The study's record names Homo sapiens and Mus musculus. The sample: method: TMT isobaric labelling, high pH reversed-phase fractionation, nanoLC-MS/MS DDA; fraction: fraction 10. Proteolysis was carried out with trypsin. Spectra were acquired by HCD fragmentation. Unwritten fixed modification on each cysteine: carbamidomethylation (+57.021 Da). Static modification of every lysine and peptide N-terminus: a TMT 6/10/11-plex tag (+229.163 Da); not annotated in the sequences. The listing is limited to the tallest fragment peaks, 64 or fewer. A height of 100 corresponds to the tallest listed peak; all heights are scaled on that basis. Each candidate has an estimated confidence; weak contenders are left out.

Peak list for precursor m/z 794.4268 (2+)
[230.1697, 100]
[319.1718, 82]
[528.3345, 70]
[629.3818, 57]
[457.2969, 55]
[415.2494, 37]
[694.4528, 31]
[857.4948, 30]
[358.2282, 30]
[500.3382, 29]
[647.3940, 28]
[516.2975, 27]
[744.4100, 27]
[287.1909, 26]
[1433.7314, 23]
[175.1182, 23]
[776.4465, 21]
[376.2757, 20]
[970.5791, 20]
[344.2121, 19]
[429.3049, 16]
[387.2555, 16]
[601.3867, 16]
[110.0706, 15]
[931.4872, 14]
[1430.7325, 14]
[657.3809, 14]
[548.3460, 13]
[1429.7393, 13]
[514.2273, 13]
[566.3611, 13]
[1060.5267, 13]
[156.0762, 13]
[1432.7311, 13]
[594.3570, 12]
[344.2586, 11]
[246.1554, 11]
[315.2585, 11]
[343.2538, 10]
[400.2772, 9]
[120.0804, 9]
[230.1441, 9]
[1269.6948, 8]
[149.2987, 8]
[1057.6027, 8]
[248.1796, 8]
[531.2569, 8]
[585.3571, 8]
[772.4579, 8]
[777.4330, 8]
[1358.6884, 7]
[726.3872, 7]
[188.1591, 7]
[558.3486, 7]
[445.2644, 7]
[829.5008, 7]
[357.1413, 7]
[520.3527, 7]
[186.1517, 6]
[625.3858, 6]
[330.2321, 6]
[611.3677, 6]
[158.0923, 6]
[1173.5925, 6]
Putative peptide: GQIESLISPDGSR
Est. probability: 99%
PTMs: only the fixed ones
Elemental formula: C64[13C]4H115N18[15N]O24
Calculated mass: 1586.8467 Da
Bond coverage: 10 of 12
Precursor neutral mass: 1586.839 Da
Termini: one end was not made by the enzyme
Peak labels: 158.0923 y1-NH3; 175.1182 y1; 230.1697 tag ion; 287.1909 b1; 319.1718 y3; 357.1413 internal SPDG; 387.2555 a2; 415.2494 b2; 500.3382 a3; 514.2273 y5-NH3; 528.3345 b3; 531.2569 y5; 629.3818 a4; 657.3809 b4; 726.3872 b5-H2O; 744.4100 b5; 829.5008 a6; 857.4948 b6; 931.4872 y9; 970.5791 b7; 1057.6027 b8; 1060.5267 y10; 1173.5925 y11; 1269.6948 b10